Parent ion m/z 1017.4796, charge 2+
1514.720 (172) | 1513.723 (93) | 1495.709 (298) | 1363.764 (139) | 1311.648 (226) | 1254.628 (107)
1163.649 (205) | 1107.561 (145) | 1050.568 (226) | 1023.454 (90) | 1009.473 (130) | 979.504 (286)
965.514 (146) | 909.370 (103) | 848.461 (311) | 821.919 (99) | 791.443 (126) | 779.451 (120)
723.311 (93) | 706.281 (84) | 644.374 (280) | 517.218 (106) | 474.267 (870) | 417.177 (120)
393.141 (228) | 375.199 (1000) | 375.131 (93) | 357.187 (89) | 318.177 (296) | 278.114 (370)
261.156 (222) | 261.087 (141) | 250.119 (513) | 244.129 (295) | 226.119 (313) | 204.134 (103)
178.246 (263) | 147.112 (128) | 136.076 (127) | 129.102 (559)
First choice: NYDKW[Oxidation]GFQMGFGIVGGGGK - very strong, 99%
Formula: C93H132N24O26S; Error: -0.9 ppm; Order not shown by the fragments: N1-Y2, G12-I13
Ions assigned:
* 129.10 = y1-H2O
* 136.08 = immonium Y
* 147.11 = y1
* 204.13 = y2
* 244.13 = y3-NH3
* 250.12 = a2
* 261.09 = b2-NH3
* 261.16 = y3
* 278.11 = b2
* 318.18 = y4
* 375.13 = b3-H2O
* 375.20 = y5
* 393.14 = b3
* 474.27 = y6
* 644.37 = y8
* 706.28 = b5-NH3
* 723.31 = b5
* 791.44 = y9
* 848.46 = y10
* 979.50 = y11
* 1107.56 = y12
* 1254.63 = y13
* 1311.65 = y14
* 1513.72 = y15

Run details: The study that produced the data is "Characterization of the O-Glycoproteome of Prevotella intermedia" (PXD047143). Source species: Prevotella intermedia ATCC 25611 = DSM 20706. Cells lysed and fractionated; SDS-PAGE into 12 gel segments, in-gel trypsin digestion; Dionex UHPLC with Orbitrap Fusion Lumos, FAIMS, HCD/CID/ETD/EThcD. The digesting enzyme was trypsin. The experiment used Orbitrap Fusion Lumos as its mass spectrometer.